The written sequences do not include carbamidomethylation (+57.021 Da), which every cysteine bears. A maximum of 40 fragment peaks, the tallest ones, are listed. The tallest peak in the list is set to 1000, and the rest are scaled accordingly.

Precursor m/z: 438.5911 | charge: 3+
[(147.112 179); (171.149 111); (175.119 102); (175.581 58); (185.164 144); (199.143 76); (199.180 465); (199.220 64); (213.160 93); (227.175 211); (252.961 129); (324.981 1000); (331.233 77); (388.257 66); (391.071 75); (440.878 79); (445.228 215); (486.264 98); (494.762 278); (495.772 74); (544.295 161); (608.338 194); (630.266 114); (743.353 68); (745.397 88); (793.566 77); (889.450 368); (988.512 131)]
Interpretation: ILVVGSHGYGAIK, 99%
Molecular formula: C61H100N16O16
Monoisotopic mass: 1312.7503 Da
Error: +0.9 ppm
Matched intensity: 60%
Cleavages seen: 8 of 12
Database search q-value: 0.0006
Observed mass: 1312.751 Da
Order taken from the database: G5-S6, G8-Y9, A11-I12
Fragment ions:
147.112 → y1 +K
331.233 → y3 +AI
388.257 → y4 +G
608.338 → y6 +GY
745.397 → y7 +H
889.450 → y9 +GS
445.228 → y9 2+
988.512 → y10 +V
494.762 → y10 2+
544.295 → y11 2+ +V
227.175 → b2 +IL
199.180 → a2
171.149 → int(VV-CO)
185.164 → int(LV-CO)
199.143 → int(VV)
213.160 → int(LV)

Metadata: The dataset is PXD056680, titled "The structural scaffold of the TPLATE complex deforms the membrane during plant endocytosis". The sample originates from Arabidopsis thaliana. The study determines the structure and flexibility of the plant TPLATE endocytic complex by integrative structural approaches including crosslinking mass spectrometry. Proteolytic enzyme: trypsin.